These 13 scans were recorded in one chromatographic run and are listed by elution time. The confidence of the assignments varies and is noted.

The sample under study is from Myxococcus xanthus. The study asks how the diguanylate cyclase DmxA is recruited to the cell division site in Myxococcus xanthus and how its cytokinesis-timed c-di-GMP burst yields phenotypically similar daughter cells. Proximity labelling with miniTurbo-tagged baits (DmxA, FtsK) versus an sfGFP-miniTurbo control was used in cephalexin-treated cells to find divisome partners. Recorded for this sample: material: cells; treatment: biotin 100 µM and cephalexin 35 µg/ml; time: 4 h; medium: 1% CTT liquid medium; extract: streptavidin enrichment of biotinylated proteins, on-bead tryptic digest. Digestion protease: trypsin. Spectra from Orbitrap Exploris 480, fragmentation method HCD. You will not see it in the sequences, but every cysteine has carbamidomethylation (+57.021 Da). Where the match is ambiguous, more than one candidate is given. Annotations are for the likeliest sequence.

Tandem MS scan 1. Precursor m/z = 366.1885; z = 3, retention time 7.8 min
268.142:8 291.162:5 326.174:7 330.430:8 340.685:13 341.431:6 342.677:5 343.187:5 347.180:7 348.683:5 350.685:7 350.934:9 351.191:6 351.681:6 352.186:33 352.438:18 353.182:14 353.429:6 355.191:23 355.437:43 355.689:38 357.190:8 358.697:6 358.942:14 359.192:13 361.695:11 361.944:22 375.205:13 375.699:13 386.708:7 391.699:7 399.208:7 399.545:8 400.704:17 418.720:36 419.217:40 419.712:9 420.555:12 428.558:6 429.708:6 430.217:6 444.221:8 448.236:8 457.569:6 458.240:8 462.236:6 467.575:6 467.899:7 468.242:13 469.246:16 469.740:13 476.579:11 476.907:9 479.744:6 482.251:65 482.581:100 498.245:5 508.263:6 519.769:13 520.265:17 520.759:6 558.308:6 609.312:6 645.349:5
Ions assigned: -
Top hit: none found

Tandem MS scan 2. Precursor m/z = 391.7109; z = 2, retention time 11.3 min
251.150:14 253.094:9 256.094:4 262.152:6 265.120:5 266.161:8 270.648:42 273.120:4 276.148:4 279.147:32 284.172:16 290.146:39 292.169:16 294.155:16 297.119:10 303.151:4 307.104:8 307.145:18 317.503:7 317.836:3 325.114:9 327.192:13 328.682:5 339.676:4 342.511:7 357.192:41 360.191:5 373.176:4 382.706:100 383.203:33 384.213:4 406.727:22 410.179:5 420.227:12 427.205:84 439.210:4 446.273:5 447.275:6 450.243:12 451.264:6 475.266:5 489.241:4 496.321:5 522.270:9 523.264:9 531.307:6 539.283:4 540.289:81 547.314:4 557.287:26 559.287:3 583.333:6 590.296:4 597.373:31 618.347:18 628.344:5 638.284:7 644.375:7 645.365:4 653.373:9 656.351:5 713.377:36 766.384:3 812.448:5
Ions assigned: -
Top hit: unassigned
Some peaks fit a peptide that may have been co-isolated: EGSSVGVHICK/3 at m/z 391.53, with y2+ 307.145, y3+ 420.227, y4+ 557.287, y5+ 656.351, y6+ 713.377, y7+ 812.448

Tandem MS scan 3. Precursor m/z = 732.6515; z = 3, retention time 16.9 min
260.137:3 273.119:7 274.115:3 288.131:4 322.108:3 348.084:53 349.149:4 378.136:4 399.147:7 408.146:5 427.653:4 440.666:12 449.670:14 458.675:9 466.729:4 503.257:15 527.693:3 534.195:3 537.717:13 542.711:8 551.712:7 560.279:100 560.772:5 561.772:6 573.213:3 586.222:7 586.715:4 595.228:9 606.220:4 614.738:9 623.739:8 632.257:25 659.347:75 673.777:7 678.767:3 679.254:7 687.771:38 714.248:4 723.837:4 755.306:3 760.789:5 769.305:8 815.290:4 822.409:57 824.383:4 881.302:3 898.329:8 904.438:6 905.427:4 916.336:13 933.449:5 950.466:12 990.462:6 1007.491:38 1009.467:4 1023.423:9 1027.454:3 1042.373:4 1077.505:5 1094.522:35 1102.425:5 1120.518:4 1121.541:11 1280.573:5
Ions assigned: -
Top hit: no confident match

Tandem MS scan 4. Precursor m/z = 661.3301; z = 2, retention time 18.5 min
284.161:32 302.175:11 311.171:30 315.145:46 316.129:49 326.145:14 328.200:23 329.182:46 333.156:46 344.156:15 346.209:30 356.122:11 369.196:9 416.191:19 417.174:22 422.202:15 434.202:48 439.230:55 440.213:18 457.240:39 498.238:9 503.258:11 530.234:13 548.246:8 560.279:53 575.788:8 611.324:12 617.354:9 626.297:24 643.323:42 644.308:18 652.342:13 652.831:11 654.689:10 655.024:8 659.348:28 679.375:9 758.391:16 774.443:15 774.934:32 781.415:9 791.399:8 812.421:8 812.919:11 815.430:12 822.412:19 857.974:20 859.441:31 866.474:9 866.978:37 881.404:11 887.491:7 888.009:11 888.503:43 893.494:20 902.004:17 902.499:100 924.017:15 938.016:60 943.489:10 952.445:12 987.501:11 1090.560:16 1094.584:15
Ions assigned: -
Top hit: no reliable match

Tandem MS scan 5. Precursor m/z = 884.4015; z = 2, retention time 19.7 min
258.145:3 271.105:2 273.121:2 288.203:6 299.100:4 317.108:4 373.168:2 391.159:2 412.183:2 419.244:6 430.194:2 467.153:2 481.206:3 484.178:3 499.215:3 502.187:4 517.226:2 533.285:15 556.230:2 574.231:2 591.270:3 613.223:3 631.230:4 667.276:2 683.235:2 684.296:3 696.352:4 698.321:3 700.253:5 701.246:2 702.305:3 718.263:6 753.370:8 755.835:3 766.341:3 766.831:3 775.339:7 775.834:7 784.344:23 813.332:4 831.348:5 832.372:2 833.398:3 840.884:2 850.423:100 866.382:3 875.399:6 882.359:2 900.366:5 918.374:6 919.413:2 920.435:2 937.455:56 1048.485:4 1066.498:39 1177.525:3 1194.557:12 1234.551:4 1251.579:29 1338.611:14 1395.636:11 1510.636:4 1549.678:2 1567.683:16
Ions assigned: -
Top hit: unknown

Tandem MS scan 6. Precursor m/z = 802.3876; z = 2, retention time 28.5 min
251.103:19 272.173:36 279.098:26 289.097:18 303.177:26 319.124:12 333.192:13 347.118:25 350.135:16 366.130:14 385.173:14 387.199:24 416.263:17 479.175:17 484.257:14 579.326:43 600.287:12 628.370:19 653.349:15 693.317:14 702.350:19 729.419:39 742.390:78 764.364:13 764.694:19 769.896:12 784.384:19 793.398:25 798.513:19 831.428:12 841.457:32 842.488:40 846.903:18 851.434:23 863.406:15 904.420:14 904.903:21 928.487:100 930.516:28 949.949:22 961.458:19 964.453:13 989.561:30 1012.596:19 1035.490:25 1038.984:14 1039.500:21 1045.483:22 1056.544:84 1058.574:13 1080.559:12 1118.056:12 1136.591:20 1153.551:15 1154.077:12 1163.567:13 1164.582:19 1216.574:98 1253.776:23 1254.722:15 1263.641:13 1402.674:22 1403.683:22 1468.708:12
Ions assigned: -
Top hit: none found

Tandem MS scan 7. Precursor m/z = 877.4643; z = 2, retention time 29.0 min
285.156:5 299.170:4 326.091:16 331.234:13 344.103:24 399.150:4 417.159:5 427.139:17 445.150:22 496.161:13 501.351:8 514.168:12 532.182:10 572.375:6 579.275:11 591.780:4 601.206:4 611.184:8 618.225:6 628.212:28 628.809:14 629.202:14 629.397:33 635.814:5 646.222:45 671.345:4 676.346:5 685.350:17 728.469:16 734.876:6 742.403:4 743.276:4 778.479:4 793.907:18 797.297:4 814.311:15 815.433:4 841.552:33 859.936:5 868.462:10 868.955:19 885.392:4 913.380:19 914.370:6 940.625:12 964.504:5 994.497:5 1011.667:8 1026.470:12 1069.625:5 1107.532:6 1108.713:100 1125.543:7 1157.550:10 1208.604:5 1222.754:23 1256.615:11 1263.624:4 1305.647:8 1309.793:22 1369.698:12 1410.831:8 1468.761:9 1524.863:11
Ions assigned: -
Top hit: unidentified

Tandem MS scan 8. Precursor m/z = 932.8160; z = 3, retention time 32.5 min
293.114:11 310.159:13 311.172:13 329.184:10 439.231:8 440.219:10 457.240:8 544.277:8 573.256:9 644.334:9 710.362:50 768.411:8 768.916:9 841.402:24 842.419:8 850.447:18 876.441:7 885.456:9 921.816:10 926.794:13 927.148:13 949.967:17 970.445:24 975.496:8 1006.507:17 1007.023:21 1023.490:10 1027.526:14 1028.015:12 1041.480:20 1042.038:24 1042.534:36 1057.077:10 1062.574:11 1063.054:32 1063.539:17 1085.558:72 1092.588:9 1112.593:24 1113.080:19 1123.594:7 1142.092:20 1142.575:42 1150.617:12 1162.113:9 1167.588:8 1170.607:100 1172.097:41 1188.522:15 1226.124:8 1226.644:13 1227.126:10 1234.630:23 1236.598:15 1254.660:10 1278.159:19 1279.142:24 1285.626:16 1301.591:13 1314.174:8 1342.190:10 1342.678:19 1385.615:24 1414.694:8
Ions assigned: -
Top hit: not identified
Some peaks fit a peptide that may have been co-isolated: GIALGCEQAGCALLGGETAEMPGFYAR/3 at m/z 933.77, with y6+ 710.362, y7+ 841.402, y8+ 970.445, y9+ 1041.480, b13+ 1301.591, y13+ 1385.615

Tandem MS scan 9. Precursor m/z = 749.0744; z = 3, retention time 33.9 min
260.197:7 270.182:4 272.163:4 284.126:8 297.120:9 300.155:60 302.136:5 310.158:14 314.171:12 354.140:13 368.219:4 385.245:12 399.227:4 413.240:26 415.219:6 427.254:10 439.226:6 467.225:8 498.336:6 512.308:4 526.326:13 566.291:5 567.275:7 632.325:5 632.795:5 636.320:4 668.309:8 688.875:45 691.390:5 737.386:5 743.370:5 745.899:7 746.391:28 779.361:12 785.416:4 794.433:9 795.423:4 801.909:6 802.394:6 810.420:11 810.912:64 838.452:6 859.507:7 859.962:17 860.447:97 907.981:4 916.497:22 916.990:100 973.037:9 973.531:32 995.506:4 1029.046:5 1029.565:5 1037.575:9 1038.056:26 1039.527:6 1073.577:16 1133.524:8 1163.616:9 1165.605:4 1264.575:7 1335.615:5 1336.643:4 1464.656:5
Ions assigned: -
Top hit: not identified
Some peaks fit a peptide that may have been co-isolated: VAEILVENGRPVEFGQALFR/3 at m/z 748.74, with b3+ 300.155, b4+ 413.240, b5+ 526.326, y6+ 691.390, y7+ 838.452, y10+ 1163.616

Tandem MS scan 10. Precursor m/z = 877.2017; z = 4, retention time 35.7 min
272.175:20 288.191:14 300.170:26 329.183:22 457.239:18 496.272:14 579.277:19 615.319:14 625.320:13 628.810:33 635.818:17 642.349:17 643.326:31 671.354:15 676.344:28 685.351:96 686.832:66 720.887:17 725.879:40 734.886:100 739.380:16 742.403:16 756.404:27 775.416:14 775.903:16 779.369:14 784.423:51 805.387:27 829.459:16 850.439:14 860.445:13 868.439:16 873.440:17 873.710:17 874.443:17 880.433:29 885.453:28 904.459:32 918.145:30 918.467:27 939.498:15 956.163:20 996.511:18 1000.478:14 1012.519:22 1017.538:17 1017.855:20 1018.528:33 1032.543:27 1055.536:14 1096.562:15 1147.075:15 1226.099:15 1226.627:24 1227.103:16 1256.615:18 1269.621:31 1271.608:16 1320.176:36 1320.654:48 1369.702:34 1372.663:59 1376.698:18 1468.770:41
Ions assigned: -
Top hit: none found

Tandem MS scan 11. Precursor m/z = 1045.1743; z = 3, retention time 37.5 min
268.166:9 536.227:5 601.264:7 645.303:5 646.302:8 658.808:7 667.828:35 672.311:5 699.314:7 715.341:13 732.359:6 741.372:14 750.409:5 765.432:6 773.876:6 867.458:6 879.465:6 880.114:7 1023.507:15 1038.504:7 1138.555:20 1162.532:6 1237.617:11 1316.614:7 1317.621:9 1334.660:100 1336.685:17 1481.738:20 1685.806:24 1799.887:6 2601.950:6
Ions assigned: -
Top hit: no confident match

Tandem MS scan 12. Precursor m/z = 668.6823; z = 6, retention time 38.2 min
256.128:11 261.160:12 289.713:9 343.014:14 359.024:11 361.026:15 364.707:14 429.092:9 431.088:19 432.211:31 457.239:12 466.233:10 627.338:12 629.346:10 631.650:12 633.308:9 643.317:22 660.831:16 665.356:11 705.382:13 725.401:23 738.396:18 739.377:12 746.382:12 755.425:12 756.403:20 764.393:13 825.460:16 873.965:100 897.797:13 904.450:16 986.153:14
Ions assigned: -
Top hit: no confident match

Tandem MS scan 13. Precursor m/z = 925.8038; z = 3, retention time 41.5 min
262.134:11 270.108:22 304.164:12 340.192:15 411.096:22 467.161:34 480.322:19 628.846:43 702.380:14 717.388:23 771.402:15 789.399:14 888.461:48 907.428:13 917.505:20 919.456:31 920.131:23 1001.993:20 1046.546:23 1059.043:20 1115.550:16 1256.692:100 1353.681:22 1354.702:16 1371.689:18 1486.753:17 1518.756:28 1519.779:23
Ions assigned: -
Top hit: none found